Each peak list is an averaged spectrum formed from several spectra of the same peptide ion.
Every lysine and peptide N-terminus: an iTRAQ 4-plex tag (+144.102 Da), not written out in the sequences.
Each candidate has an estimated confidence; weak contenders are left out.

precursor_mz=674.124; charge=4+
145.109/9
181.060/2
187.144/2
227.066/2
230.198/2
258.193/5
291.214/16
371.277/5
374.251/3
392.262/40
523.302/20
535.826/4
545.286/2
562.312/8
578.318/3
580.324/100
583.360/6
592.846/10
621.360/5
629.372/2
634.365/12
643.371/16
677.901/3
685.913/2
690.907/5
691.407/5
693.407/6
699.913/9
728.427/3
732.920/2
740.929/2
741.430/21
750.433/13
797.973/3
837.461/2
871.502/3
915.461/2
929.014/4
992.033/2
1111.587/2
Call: IIPDKTNNTLTIEDSGIGMTK, probability 99%
PTMs: only the fixed ones | Formula: C108[13C]9H201N28[15N]3O38S | Matched intensity: 91% | Bond coverage: 15 of 20 | Stretches of unproven order: P3-D4, K5-N7, T11-E13
What each peak is:
145.109	intact tag
230.198	a1
258.193	b1
291.214	y1
371.277	b2
374.251	y2-H2O
392.262	y2
523.302	y3
535.826	b7++
562.312	y4-H2O
580.324	y4
583.360	b4
592.846	b8++
634.365	b9-H2O++
643.371	b9++
690.907	b10-H2O++
691.407	b10-H2O++ 13C
693.407	y5
699.913	b10++
741.430	b11-H2O++
750.433	y6
797.973	b12-H2O++
837.461	y7
871.502	b13++
929.014	b14++
992.033	b16-H2O++

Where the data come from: The specimen is from Plasmodium falciparum. Fragmented by HCD.